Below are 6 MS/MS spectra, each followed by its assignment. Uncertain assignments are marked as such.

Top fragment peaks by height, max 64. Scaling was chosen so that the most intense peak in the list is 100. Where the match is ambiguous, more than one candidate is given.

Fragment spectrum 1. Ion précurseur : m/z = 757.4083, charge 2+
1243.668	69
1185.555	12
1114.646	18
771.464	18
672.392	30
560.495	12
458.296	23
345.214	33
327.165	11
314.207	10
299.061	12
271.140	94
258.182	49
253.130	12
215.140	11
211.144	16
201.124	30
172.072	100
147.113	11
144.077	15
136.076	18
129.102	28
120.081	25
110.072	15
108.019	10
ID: no confident match
Measured neutral mass: 1512.802 Da

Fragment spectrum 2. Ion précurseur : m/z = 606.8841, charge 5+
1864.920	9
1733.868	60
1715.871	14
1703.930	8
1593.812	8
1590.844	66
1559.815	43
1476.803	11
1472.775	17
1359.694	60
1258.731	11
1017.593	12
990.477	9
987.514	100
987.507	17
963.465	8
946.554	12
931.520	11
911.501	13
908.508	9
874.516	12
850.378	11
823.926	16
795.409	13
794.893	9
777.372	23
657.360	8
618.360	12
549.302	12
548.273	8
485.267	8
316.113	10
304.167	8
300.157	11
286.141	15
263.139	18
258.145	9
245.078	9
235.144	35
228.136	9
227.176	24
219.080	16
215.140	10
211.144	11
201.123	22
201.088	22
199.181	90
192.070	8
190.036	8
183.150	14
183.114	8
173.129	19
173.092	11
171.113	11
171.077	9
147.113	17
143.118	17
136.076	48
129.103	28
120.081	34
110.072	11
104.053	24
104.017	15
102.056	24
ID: YVN(deam)GLESSAEDMSSSLFDAHVKKEEEK
Probability correct: 0.85
Also possible: something unlisted (prob. 0.15)
Modifications: deamidation on N3
Explained intensity: 42%
Measured neutral mass: 3029.384 Da
Annotated peaks: 1359.694 [y_11], 1733.868 [y_15], 136.076 [imm. Y], 1559.815 [y_13], 235.144 [a_2], 120.081 [imm. F], 129.103 [y_1-18], 102.056 [imm. E], 104.053 [imm. M], 263.139 [b_2], 147.113 [y_1], 1472.775 [y_12], 823.926 [y_14^2], 286.141 [internal N(deam)GL], 1715.871 [y_15-18], 549.302 [y_9^2], 110.072 [imm. H], 300.157 [internal GLE], 316.113 [internal AED], 258.145 [y_2-18], 1864.920 [y_16], 990.477 [y_17^2], 548.273 [b_5]

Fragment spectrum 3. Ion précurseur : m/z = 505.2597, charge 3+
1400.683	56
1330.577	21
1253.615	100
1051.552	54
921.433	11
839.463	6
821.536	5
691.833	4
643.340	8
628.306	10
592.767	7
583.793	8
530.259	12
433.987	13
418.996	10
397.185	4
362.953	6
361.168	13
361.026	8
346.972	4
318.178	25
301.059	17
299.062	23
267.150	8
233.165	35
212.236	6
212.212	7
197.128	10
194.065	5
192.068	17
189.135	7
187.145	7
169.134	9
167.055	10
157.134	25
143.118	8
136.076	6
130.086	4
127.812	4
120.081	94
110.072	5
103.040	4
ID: LFSDIATRYEER(me)
Probability correct: 0.65
Also possible: LFSDIATRYEE(me)R (prob. 0.20)
The site of the modification is ambiguous.
Measured neutral mass: 1512.757 Da
Annotated peaks under the best match: 1253.615 [y_10], 120.081 [imm. F], 1400.683 [y_11], 1051.552 [y_8], 233.165 [a_2], 318.178 [y_2], 583.793 [y_9^2], 189.135 [y_1], 136.076 [imm. Y], 691.833 [y_11-18^2]

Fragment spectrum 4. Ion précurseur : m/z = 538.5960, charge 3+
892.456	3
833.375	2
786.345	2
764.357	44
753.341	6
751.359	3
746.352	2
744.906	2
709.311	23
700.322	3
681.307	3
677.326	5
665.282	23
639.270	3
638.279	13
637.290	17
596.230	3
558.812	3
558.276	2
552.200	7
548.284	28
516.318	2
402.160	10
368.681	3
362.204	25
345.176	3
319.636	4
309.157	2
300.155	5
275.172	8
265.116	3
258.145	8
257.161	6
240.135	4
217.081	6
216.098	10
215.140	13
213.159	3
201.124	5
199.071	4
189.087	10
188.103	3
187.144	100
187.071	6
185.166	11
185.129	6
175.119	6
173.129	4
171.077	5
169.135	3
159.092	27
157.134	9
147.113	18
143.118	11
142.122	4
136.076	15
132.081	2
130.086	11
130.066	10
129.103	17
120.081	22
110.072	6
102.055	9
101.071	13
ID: TLNTADIVSEWSQK with a sodium ion in place of a proton (+21.982 Da); the site is not settled
Probability correct: 0.90
Also possible: none close
Measured neutral mass: 1612.766 Da
Annotated peaks: 187.144 [a_2], 764.357 [y_6], 548.284 [y_4], 159.092 [imm. W], 362.204 [y_3], 147.113 [y_1], 129.103 [y_1-18], 215.140 [b_2], 101.071 [imm. Q], 638.279 [b_6], 185.166 [internal IV-28], 130.086 [y_1-17], 189.087 [internal SE-28], 216.098 [internal NT], 102.055 [imm. E], 258.145 [y_2-17], 275.172 [y_2], 217.081 [internal SE], 257.161 [y_2-18], 677.326 [y_5], 199.071 [internal SE-18], 345.176 [y_3-17], 751.359 [b_7], 188.103 [internal NT-28], 700.322 [y_12^2], 213.159 [internal IV], 746.352 [y_6-18]

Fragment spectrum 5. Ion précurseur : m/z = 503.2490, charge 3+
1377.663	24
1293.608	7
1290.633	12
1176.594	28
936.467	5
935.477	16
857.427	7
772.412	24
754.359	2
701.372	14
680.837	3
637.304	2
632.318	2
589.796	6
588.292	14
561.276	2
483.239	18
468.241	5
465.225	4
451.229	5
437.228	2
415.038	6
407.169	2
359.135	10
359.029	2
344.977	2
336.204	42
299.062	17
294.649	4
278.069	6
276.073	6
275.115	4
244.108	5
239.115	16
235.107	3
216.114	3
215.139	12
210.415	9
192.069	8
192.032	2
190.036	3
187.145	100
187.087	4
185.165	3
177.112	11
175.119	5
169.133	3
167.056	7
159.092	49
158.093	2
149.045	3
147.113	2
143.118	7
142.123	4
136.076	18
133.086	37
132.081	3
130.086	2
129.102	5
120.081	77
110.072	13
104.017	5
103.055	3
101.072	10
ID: TLDGWYALHD(me)FR
Probability correct: 0.50
Also possible: TLDGWYALHDFR(me) (prob. 0.05); something unlisted (prob. 0.45)
The site of the modification is ambiguous.
Measured neutral mass: 1506.725 Da
Annotated peaks under the best match: 187.145 [a_2], 120.081 [imm. F], 159.092 [imm. W], 772.412 [y_6], 136.076 [imm. Y], 935.477 [y_7], 588.292 [y_4], 701.372 [y_5], 110.072 [imm. H], 215.139 [b_2], 359.135 [internal DGW], 1293.608 [y_10], 589.796 [y_9^2], 244.108 [internal GW], 451.229 [y_3], 468.241 [y_7^2], 175.119 [y_1], 294.649 [y_4^2], 235.107 [internal YA], 216.114 [internal GW-28], 561.276 [y_8^2], 158.093 [y_1-17], 407.169 [internal GWY]

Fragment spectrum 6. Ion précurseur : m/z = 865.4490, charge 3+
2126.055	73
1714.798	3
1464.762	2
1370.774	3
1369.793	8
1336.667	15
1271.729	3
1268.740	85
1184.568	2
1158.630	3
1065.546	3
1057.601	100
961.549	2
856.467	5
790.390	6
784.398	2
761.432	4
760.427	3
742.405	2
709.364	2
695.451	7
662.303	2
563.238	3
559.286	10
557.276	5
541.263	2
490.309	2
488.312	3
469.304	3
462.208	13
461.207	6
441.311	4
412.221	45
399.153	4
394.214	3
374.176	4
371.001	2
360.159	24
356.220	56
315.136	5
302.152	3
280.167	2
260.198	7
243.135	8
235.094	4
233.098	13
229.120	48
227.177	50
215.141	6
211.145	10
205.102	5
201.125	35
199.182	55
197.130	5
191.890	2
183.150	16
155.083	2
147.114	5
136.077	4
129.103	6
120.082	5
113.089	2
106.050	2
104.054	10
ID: unassigned
Measured neutral mass: 2593.325 Da

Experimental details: The analysed material came from Bacillus subtilis subsp. subtilis str. 168. Protein cleavage by trypsin. Instrument | Q Exactive.